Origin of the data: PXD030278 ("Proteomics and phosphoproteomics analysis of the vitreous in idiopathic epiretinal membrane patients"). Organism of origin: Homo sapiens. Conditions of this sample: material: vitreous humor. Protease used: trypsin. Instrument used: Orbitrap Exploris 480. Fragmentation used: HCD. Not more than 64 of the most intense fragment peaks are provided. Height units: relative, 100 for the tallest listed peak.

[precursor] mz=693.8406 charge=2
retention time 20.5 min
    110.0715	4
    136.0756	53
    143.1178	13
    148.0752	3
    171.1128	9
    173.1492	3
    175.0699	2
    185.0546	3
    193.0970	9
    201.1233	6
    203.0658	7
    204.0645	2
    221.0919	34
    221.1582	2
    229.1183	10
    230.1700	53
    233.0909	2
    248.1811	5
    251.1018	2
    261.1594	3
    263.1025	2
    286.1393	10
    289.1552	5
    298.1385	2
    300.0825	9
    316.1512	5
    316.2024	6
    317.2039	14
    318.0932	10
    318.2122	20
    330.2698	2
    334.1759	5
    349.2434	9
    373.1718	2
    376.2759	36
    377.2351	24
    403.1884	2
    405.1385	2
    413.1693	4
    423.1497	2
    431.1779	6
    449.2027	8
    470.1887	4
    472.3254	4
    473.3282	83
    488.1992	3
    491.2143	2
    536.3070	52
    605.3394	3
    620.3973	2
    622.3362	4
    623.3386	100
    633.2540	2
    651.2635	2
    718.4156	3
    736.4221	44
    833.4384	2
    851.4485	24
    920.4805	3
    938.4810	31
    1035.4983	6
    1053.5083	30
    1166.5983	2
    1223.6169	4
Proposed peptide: YGLDSDLSC[+57.0215]K[+229.1629] 0.99
Modifications: carbamidomethylation on C9 and a TMT 6/10/11-plex tag on K10 | Calculated monoisotopic mass: 1385.6700 Da | Error: -2.4 ppm | Matched intensity: 72% | Backbone bonds with an ion: 9 of 9 | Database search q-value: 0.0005 | Protein: Pigment epithelium-derived factor (SERPINF1, P36955) | Protein's organism: Homo sapiens | Neutral mass: 1385.667 Da
Ions assigned: {"136.0756": "Y immonium", "143.1178": "internal GL-CO", "171.1128": "internal GL", "175.0699": "internal DS-CO", "185.0546": "internal DS-H2O", "193.0970": "a2+", "201.1233": "internal LS", "203.0658": "internal DS", "221.0919": "b2+", "229.1183": "internal LD", "230.1700": "cleaved tag", "286.1393": "internal GLD", "298.1385": "internal LDS-H2O", "300.0825": "internal DSD-H2O", "316.1512": "internal LDS", "318.0932": "internal DSD", "334.1759": "b3+", "373.1718": "internal GLDS", "376.2759": "y1+", "431.1779": "internal LDSD", "449.2027": "b4+", "536.3070": "y2+", "623.3386": "y3+", "633.2540": "b6-H2O+", "651.2635": "b6+", "718.4156": "y4-H2O+", "736.4221": "y4+", "833.4384": "y5-H2O+", "851.4485": "y5+", "938.4810": "y6+", "1035.4983": "y7-H2O+", "1053.5083": "y7+", "1166.5983": "y8+", "1223.6169": "y9+"}